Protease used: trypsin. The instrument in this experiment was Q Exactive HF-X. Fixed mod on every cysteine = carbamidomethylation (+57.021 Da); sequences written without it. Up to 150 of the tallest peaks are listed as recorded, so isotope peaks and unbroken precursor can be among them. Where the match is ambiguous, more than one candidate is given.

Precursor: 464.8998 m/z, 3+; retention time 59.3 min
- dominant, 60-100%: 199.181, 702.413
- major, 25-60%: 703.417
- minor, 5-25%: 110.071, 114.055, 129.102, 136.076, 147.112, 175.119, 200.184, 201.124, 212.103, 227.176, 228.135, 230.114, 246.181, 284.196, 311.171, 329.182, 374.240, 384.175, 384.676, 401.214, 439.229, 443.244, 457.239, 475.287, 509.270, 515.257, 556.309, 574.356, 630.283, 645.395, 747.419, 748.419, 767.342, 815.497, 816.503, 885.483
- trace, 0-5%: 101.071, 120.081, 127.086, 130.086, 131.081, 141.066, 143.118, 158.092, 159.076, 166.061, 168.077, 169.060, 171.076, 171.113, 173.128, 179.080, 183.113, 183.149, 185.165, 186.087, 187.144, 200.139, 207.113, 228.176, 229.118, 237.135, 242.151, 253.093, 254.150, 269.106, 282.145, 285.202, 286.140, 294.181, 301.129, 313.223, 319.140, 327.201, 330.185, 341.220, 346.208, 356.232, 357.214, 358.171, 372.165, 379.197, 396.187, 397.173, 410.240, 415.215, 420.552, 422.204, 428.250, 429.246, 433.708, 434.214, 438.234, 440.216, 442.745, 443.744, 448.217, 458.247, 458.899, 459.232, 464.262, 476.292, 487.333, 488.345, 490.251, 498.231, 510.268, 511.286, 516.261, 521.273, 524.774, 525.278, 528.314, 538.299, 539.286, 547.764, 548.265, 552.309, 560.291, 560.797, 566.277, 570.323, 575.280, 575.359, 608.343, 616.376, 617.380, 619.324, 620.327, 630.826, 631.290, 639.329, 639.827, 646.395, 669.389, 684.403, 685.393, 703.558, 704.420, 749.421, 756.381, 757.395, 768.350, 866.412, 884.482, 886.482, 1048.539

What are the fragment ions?
175.12  y1 +R
401.21  y3 +PE
515.26  y4 +N
630.28  y5 +D
767.34  y6 +H
384.18  y6++
866.41  y7 +V
433.71  y7++
490.25  y8++ +L
547.76  y9++ +D
186.09  b2 +QG
498.23  y4-NH3
168.08  b2-H2O
169.06  b2-NH3
282.15  b3-NH3
396.19  b4-H2O
397.17  b4-NH3
509.27  b5-H2O
608.34  b6-H2O
101.07  a1
158.09  a2
458.90  p-H2O+++
110.07  H immonium
384.68  y6++ iso1
434.21  y7++ iso1
459.23  p-H2O+++ iso1
516.26  y4 iso1
548.27  y9++ iso1
631.29  y5 iso1
768.35  y6 iso1

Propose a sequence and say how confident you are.
  QGIDLVHDNPER (99%)
Probably mixed in: ILGAVTQVK, charge 2, m/z 464.79; its peaks: y1 147.11, b2 227.18, y2 246.18, b3 284.20, y3 374.24, y4 475.29, y5 574.36, y6 645.40, y7 702.41, y8 815.50